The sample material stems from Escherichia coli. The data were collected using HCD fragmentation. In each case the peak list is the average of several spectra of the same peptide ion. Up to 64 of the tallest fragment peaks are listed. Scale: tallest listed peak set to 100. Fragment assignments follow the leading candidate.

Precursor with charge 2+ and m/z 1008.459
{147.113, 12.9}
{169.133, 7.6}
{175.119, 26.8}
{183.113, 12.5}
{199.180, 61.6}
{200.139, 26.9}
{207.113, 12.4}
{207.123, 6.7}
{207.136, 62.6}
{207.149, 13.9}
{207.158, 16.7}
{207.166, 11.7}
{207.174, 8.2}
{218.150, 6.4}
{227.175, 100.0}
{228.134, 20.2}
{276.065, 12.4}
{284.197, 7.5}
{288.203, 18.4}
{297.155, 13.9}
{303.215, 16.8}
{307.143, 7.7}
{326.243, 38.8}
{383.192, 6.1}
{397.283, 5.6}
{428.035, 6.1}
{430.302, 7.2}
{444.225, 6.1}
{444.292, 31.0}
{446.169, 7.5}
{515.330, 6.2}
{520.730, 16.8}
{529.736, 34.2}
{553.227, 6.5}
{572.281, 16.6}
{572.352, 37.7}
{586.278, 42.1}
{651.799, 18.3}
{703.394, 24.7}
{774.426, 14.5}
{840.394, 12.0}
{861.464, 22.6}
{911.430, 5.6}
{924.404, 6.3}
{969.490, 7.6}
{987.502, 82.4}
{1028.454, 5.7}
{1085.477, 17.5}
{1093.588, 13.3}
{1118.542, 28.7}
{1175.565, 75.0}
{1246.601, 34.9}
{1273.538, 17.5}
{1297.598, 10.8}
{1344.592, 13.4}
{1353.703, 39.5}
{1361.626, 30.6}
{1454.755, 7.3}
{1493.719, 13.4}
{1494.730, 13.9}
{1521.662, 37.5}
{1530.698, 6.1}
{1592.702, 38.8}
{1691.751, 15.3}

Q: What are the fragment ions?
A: 175.119 y1; 199.180 a2; 227.175 b2; 228.134 int(AGV); 276.065 int(C[+57.0215]D); 284.197 int(IVA); 288.203 y2; 326.243 b3; 397.283 b4; 444.225 int(IVAC[+57.0215]); 444.292 y4; 446.169 int(VAC[+57.0215]D); 515.330 y5; 572.352 y6; 703.394 y7; 774.426 y8; 861.464 y9; 987.502 y11-H3PO4; 1028.454 y10; 1085.477 y11; 1118.542 y12-H3PO4; 1175.565 y13-H3PO4; 1246.601 y14-H3PO4; 1273.538 y13; 1344.592 y14; 1361.626 y15-H3PO4; 1521.662 y16-H3PO4; 1592.702 y17-H3PO4; 1691.751 y18-H3PO4

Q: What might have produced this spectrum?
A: IIVAC[+57.0215]DAGMGS[+79.9663]SAMGAGVLR (90%); or IIVAC[+57.0215]DAGMGSS[+79.9663]AMGAGVLR (10%)
Localization is not certain.